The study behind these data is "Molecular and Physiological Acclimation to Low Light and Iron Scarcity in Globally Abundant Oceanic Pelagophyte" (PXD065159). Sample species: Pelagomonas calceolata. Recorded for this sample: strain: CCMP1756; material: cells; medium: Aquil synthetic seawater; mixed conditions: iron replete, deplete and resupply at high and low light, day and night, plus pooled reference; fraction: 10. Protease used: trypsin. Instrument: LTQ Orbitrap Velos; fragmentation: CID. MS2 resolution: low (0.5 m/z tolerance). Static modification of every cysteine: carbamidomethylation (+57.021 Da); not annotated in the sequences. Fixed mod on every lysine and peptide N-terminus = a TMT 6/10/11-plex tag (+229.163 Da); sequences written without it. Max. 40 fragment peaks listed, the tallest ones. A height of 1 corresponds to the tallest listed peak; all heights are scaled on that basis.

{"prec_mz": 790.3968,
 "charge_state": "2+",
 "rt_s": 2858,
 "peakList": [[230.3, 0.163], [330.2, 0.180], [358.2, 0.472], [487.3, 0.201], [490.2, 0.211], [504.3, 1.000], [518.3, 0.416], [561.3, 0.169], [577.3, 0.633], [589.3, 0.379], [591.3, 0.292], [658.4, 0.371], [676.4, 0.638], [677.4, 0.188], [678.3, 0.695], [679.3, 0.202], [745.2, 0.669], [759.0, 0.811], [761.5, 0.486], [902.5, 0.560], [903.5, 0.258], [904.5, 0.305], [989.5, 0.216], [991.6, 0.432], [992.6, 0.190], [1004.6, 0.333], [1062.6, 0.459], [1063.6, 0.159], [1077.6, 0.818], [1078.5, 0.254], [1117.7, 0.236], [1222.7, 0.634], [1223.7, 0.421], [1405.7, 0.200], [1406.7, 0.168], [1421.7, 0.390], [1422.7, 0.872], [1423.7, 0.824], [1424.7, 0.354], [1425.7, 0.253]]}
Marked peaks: a1 = 330.2, b1 = 358.2, y10-H2O++ = 487.3, a2 = 490.2, b2 = 518.3, a3 = 561.3, b3 = 589.3, y6 = 591.3, b4-H2O = 658.4, b4 = 676.4, b4 M+1 = 677.4, y7 = 678.3, y7 M+1 = 679.3, a5 = 761.5, b6 = 902.5, b6 M+1 = 903.5, y9 = 904.5, b7 = 989.5, y10 = 991.6, y10 M+1 = 992.6, y11 = 1062.6, y11 M+1 = 1063.6, b9 = 1117.7, y12 = 1222.7, y12 M+1 = 1223.7, b12 = 1405.7, b12 M+1 = 1406.7
Call: QCASLLSGACGAR, confident, 99%
Theoretical neutral mass: 1578.7809 Da
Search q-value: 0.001
Observed mass: 1578.779 Da